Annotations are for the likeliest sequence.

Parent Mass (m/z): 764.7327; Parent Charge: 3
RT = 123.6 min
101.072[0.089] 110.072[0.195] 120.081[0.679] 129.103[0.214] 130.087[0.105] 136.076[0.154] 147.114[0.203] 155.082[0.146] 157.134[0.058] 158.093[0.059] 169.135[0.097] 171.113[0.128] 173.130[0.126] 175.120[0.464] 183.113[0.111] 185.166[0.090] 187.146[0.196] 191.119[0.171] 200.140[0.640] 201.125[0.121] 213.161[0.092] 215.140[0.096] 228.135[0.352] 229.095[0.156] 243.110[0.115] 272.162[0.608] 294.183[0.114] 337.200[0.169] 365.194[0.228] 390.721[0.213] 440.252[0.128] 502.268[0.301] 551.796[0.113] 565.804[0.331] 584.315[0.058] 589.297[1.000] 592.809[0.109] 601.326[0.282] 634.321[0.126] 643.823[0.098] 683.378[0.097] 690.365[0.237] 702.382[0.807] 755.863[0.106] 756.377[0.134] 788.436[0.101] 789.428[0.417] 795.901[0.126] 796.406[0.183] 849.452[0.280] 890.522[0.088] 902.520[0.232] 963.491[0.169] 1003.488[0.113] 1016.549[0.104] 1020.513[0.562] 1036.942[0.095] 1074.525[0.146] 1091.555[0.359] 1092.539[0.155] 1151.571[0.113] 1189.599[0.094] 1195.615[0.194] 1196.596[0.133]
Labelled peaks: 110.07 imm(H) | 120.08 imm(F) | 158.09 y1-NH3 | 171.11 b2 | 173.13 internal-IS-CO | 175.12 y1 | 183.11 internal-IS-H2O | 185.17 internal-IV-CO | 200.14 a3 | 201.13 internal-IS | 213.16 internal-IV | 228.14 b3 | 229.10 internal-NN | 243.11 internal-AGN | 337.20 a4 | 365.19 b4 | 502.27 y4 | 565.80 b11++ | 589.30 y5 | 592.81 b12-NH3++ | 601.33 b12++ | 690.37 b7 | 702.38 y6 | 789.43 b8 | 795.90 b16++ | 796.41 b16++ isotope | 849.45 y7 | 902.52 b9 | 963.49 y8 | 1003.49 y9-NH3 | 1016.55 b10 | 1020.51 y9 | 1074.53 y10-NH3 | 1091.56 y10
Possible sequences: {"VAGHPN[+0.9840]IVINNAAGNFISPTER": 0.99}
Modifications: deamidation on N6
Formula: C100H158N30O32
Protein: 2,4-dienoyl-CoA reductase [(3E)-enoyl-CoA-producing], mitochondrial (DECR1, Q16698)
Residues: 134-155
Species: Homo sapiens
Order taken from the database: V1-A2, P5-I7, P19-E21

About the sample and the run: Species sampled: Homo sapiens. Digestion of the proteins employed trypsin. Which fragmentation method? HCD.